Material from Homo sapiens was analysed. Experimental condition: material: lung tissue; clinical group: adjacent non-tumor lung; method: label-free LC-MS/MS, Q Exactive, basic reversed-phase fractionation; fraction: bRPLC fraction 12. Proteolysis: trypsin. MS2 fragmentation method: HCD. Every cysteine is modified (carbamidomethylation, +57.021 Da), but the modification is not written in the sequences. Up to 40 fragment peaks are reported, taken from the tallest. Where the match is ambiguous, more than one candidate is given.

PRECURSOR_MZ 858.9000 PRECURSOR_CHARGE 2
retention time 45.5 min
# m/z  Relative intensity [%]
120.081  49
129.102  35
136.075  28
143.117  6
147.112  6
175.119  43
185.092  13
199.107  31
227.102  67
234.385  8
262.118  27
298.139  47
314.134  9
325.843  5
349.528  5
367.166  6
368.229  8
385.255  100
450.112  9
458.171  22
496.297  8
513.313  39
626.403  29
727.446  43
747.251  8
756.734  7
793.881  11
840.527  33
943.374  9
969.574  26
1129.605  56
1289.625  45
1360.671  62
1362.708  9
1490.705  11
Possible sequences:
1. [Carbamyl]-SPEACCELTLQPLR | 0.90
PTMs: carbamylation on the N-terminus
Formula: C70H117N21O25S2
Calculated mass: 1715.7971 Da
Intensity explained: 73%
Bonds covered: 11 of 13
Protein: Uroporphyrinogen decarboxylase (UROD, P06132)
Organism: Homo sapiens
Precursor neutral mass: 1715.785 Da
Residues whose order the peaks leave open: P2-E3, P12-L13
Peak identities: y1 = 175.12; PE-CO internal = 199.11; PE internal = 227.10; PEA internal = 298.14; y3-NH3 = 368.23; y3 = 385.26; CCE internal = 450.11; PEAC internal = 458.17; y4 = 513.31; y5 = 626.40; y6 = 727.45; y13++ = 793.88; y7 = 840.53; y8 = 969.57; y9 = 1129.61; y10 = 1289.63; y11 = 1360.67